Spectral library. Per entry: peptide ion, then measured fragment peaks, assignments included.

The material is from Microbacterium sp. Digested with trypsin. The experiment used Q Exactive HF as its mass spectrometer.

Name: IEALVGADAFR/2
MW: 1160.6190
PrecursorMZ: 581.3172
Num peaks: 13
86.097 100 imm. L/I
129.103 13
175.119 12 y1
185.128 9 internal-AL
215.139 57 a2
243.133 84 b2
302.561 18
314.170 75 b3
393.223 32 y3
531.330 10
636.310 82 y6
735.382 54 y7
919.502 58 y9
Estimated probability: 99%

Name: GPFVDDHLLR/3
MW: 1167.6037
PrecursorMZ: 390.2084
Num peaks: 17
86.097 5 imm. L/I
105.796 5
110.072 20 imm. H
120.081 85 imm. F
127.087 100 a2
155.081 29 b2
175.118 9 y1
212.533 12
219.149 61 internal-FV-CO
247.144 7 internal-FV
288.204 16 y2
368.119 6 internal-DDH
401.287 23 y3
538.343 26 y4
539.353 5
653.371 18 y5
768.400 55 y6
Estimated probability: 99%

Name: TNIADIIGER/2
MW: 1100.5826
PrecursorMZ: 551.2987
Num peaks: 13
86.097 28 imm. L/I
129.103 16
147.113 34
159.091 100
175.119 16 y1
216.097 52 b2
333.192 93
357.248 11
404.226 11
587.363 10 y5
702.378 16 y6
773.417 35 y7
886.482 10 y8
Estimated probability: 99%